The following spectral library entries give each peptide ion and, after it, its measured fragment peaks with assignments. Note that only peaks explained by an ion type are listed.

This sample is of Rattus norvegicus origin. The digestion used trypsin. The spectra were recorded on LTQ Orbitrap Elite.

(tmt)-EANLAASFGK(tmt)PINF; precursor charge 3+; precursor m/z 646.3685
102.055 118 E immonium
120.081 539 F immonium
166.087 90 y1
230.170 958 whole tag
263.103 147 y2-NH3
280.131 157 y2
325.189 94 PIN internal
359.213 277 b1
430.252 119 b2
490.269 128 y4
544.298 999 b3
629.383 213 a4
657.377 749 b4
715.423 75 b10-H2O^2
724.421 387 b10^2
728.415 423 b5
799.452 206 b6
868.487 160 b7-H2O
904.545 208 y6
Posterior probability: 0.99

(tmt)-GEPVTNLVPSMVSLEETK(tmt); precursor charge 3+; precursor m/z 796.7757
230.171 610 whole tag
298.123 355 PSM-H2O internal
316.134 296 PSM internal
376.277 426 y1
416.237 326 b2
606.373 347 y3
612.362 391 b4
735.415 464 y4
827.445 999 b6
935.541 352 y6
940.545 389 b7
1039.603 633 b8
1331.731 218 y10-H2O
1349.754 320 y10
Posterior probability: 0.99

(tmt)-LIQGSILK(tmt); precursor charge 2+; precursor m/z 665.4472
101.071 28 Q immonium
230.170 999 whole tag
242.150 46 IQ internal
315.259 218 a1
343.254 542 b1
376.276 371 y1
386.203 19 IQGS internal
428.343 40 a2
456.338 223 b2
489.360 164 y2
556.402 40 a3
584.397 158 b3
602.444 77 y3
641.418 42 b4
656.940 34 prec-NH3^2
689.476 47 y4
710.438 27 b5-H2O
728.448 124 b5
746.497 215 y5
813.541 34 a6
823.524 23 b6-H2O
841.534 109 b6
857.531 54 y6-NH3
874.556 166 y6
954.620 75 b7
987.641 201 y7
Posterior probability: 0.99

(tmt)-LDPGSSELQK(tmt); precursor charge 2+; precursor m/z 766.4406
102.055 11 E immonium
230.170 504 whole tag
315.259 119 a1
343.254 179 b1
376.276 193 y1
458.281 999 b2
487.307 25 y2-NH3
504.334 157 y2
555.333 11 b3
571.272 14 PGSSEL internal
612.356 18 b4
617.419 108 y3
699.386 28 b5
746.462 48 y4
757.437 35 prec-H2O^2
786.419 13 b6
833.494 74 y5
887.472 25 a7
915.461 71 b7
977.546 45 y7
1000.554 12 a8
1028.542 34 b8
1056.590 34 y8-H2O
1074.600 614 y8
1128.608 11 a9
1156.611 36 b9
1171.617 12 y9-H2O
1172.614 14 y9-H2O M+1
1189.628 114 y9
Posterior probability: 0.99